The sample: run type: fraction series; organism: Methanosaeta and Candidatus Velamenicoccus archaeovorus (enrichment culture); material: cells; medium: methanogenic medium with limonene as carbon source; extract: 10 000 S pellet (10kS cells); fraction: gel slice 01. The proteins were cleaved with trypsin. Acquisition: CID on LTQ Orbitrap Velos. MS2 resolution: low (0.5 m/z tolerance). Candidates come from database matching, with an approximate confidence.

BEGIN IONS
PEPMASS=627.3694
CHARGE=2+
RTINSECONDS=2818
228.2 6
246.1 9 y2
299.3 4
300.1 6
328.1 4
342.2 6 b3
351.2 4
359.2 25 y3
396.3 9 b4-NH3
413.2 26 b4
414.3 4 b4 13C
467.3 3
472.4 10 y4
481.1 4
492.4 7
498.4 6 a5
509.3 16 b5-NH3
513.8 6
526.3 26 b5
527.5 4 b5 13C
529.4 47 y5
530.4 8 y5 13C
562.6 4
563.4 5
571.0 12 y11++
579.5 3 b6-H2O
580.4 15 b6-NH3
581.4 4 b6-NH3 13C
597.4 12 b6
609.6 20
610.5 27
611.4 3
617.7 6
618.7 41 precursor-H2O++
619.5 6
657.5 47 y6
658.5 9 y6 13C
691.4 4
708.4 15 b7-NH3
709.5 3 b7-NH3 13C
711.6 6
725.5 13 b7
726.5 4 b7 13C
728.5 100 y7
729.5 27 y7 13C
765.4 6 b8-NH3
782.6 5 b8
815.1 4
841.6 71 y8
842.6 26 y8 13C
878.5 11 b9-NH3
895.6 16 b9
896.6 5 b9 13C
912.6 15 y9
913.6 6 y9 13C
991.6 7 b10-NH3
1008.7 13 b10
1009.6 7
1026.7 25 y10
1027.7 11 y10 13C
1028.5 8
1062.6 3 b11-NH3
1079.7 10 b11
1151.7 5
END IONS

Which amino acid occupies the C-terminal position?
Arginine, i.e. R.

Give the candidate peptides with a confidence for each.
INNALAQGLLAR
Confidence: high

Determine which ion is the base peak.
The ion y7 accounts for m/z 728.5: the last 7 residues (AQGLLAR), charge 1+.